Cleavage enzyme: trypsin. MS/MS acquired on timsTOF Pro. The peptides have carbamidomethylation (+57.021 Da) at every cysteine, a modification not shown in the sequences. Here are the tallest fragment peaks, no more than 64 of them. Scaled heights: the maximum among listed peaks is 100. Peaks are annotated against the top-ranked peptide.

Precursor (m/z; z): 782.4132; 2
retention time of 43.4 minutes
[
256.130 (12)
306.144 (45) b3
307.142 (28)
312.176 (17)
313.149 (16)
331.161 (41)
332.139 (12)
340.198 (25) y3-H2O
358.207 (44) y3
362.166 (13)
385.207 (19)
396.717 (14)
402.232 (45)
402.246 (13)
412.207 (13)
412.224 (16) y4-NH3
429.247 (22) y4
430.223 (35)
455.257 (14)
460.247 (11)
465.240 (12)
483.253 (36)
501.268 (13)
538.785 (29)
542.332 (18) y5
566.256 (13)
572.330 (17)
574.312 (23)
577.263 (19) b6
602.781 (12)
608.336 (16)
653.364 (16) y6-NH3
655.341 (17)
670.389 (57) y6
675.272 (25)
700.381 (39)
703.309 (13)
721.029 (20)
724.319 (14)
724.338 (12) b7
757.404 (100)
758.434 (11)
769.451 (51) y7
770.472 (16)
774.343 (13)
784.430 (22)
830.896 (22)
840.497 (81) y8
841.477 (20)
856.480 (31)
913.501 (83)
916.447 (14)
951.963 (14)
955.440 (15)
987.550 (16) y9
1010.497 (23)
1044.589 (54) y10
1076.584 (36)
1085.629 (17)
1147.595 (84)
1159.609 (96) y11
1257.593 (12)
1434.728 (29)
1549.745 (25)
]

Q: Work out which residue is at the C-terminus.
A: It is lysine (K).

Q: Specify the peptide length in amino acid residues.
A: The peptide is 15 residues long.

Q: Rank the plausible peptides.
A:
#1 SAFVDGFAVQIANPK	99%

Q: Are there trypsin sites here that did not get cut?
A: No.

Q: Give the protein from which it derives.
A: Amino acid efflux permease (CCNA_00125, A0A0H3C614), residues 128 to 142.